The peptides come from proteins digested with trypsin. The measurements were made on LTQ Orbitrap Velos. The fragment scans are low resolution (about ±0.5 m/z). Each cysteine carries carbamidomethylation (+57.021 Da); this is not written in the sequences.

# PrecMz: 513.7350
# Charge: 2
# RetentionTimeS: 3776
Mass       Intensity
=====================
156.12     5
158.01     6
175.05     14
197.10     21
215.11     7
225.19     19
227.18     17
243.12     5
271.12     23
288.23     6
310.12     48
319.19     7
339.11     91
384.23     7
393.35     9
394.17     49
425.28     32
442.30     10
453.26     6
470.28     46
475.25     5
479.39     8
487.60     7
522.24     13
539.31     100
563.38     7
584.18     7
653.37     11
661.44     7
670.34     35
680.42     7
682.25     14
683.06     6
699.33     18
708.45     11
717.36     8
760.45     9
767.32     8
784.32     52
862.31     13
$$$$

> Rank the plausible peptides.
1. EINMNDYK (prob. 0.99)

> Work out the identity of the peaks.
310.12 [y2] | 425.28 [y3] | 539.31 [y4] | 670.34 [y5] | 784.32 [y6] | 243.12 [b2] | 717.36 [b6] | 522.24 [y4-NH3] | 653.37 [y5-NH3] | 767.32 [y6-NH3] | 225.19 [b2-H2O] | 470.28 [b4-H2O] | 584.18 [b5-H2O] | 699.33 [b6-H2O] | 862.31 [b7-H2O] | 215.11 [a2]

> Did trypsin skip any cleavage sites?
Zero missed sites.

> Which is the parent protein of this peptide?
thioredoxin-dependent peroxiredoxin (CGC20_18560, A0A3Q8IFP4), residues 57 to 64; number of other genes with the same peptide: 1.

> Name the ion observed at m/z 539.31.
m/z 539.31 is due to y4, that is, the last 4 residues (NDYK), charge 1+.